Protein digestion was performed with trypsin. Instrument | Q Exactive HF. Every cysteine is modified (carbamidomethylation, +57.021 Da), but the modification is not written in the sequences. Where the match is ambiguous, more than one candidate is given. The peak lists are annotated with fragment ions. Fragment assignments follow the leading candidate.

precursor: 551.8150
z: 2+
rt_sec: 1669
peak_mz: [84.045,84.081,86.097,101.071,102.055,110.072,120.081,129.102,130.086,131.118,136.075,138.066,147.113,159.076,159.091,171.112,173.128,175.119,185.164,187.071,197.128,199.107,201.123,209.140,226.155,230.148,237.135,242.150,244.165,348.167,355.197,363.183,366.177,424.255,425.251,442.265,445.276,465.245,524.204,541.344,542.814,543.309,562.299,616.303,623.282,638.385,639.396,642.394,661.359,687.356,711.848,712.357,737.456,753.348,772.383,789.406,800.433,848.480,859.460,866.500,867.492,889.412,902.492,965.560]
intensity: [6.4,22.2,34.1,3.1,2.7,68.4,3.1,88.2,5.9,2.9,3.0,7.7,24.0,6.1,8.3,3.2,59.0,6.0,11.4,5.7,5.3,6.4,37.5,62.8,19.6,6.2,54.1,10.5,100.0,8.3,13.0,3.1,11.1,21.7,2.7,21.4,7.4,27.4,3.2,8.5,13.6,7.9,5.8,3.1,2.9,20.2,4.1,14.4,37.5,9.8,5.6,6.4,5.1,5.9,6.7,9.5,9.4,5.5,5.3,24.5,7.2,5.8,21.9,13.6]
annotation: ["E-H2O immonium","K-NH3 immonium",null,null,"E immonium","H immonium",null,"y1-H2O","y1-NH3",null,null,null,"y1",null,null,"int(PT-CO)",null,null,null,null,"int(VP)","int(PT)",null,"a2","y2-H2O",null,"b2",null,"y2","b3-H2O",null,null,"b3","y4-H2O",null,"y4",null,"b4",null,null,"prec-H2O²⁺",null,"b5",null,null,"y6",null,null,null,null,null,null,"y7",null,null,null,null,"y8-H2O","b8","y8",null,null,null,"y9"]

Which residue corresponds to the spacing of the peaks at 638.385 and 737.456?
A gap of 99.071 fits valine (V), residue mass 99.068.

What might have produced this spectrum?
1) HVEVPVPTPK (prob. 0.99)